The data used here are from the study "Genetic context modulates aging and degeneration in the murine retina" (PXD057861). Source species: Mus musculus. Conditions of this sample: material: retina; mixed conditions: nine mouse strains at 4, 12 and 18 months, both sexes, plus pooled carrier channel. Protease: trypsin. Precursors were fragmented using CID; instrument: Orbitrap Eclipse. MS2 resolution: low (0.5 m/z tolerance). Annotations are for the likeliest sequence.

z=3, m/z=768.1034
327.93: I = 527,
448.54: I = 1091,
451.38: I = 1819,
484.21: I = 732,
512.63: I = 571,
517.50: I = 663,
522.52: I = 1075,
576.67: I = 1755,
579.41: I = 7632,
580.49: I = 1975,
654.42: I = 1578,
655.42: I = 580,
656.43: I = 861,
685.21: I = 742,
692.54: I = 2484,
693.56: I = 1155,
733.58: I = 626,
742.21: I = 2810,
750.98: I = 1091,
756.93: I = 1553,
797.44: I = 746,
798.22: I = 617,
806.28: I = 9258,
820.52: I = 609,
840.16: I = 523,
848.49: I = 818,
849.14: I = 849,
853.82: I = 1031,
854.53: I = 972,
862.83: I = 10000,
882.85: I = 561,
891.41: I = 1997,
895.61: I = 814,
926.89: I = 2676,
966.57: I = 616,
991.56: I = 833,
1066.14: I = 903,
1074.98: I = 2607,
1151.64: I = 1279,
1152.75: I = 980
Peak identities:
327.93	b(3)²⁺
448.54	b(5)²⁺
451.38	y(1)
512.63	b(7)²⁺
517.50	b(2)
522.52	y(2)
576.67	b(8)²⁺ or y(8)²⁺
579.41	y(3)
580.49	y(3) isotope
654.42	b(3)
655.42	b(3) isotope
656.43	b(9)²⁺
685.21	b(10)²⁺
692.54	y(4)
693.56	y(4) isotope
742.21	b(11)²⁺
806.28	b(12)²⁺
820.52	y(5)
862.83	b(13)²⁺
891.41	b(14)²⁺
895.61	b(5)
926.89	b(15)²⁺
966.57	b(6)
991.56	y(7)
1151.64	y(8)
1152.75	y(8) isotope
Peptide matches: {"(+304.21)-IVHIQAGQC(+57.02)GNQIGAK(+304.21)": "50%", "(+304.21)-IVHLQAGQC(+57.02)GNQIGAK(+304.21)": "50%"}
Measured neutral mass: 2301.288 Da